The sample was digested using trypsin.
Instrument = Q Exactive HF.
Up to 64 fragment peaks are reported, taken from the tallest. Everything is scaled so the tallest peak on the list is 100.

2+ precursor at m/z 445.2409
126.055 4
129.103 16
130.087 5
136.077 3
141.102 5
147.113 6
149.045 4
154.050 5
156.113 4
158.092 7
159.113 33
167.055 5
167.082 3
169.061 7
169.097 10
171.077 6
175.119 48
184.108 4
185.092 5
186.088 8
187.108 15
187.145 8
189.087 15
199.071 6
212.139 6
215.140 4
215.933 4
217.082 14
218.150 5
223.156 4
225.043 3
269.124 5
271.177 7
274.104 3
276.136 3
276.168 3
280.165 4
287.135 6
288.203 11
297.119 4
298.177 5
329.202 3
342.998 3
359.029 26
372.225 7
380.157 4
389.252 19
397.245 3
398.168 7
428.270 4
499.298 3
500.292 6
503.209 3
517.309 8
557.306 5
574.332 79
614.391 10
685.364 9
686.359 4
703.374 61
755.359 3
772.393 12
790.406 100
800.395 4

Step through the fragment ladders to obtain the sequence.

The neutral mass calculated from the precursor m/z 445.2409 and charge 2+ is 888.467 Da.

With water plus a proton (19.018) as the starting point, the y ladder from the C-terminus reads:
y1 175.119: +156.101 = R
y2 288.203: +113.084 = L/I
y3 389.252: +101.049 = T
y4 517.309: +128.057 = Q
y5 574.332: +57.023 = G
y6 703.374: +129.042 = E
y7 790.406: +87.032 = S
Final y -> MH+: 99.07 = V

The matched peptide reads VSEGQTIR and has a calculated mass of 888.466 Da. Telling L from I takes more than these masses.

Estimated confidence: very strong
Fragment matches: 790.41 (y7); 574.33 (y5); 703.37 (y6); 175.12 (y1); 159.11 (a2); 389.25 (y3); 189.09 (internal SE-CO); 187.11 (b2); 217.08 (internal SE); 772.39 (y7-H2O); 288.20 (y2); 169.10 (b2-H2O); 685.36 (y6-H2O); 517.31 (y4); 186.09 (internal GQ); 187.15 (internal TI-CO); 158.09 (y1-NH3); 372.23 (y3-NH3); 271.18 (y2-NH3); 287.14 (internal GQT); 199.07 (internal SE-H2O); 557.31 (y5-NH3); 269.12 (internal GQT-H2O); 215.14 (internal TI); 274.10 (internal SEG); 499.30 (y4-H2O)